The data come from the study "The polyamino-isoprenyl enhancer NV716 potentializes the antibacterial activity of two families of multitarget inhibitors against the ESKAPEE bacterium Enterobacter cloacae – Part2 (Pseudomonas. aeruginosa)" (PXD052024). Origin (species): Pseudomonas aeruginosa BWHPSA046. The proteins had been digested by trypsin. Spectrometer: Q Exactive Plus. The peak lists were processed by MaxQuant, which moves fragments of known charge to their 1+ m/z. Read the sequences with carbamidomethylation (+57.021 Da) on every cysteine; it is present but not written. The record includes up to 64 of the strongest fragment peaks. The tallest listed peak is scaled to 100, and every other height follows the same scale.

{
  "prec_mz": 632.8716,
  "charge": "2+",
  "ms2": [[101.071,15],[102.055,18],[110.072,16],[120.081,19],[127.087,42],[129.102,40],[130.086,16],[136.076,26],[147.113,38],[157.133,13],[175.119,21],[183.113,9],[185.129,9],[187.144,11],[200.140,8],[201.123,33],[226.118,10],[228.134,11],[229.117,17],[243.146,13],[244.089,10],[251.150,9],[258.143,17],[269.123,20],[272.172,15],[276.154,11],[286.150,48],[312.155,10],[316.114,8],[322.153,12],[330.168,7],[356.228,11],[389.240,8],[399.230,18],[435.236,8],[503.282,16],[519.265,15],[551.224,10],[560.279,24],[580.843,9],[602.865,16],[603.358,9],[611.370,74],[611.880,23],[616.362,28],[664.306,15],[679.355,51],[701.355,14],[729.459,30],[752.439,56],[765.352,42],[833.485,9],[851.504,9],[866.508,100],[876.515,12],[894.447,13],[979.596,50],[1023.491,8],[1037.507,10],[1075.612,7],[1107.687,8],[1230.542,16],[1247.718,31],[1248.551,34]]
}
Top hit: NK[Carbamyl]IHIINLEK (prob. 65%); [Carbamyl]-NKIHIINLEK (prob. 25%)
The doubt is over which residue is modified.
Protein: Small ribosomal subunit protein uS2 (rpsB, O82850)
Protein's organism: Pseudomonas aeruginosa
Precursor neutral mass: 1263.729 Da
Peaks accounted for under the best match:
immonium E	102.055
immonium H	110.072
y1-H2O	129.102
y1-NH3	130.086
y1	147.113
y2-H2O	258.143
b2-NH3	269.123
y2	276.154
b2	286.150
y6-H2O^2	356.228
y3	389.240
b3	399.230
y4	503.282
b4-NH3	519.265
y5	616.362
y6	729.459
y7	866.508
b7	876.515
y8	979.596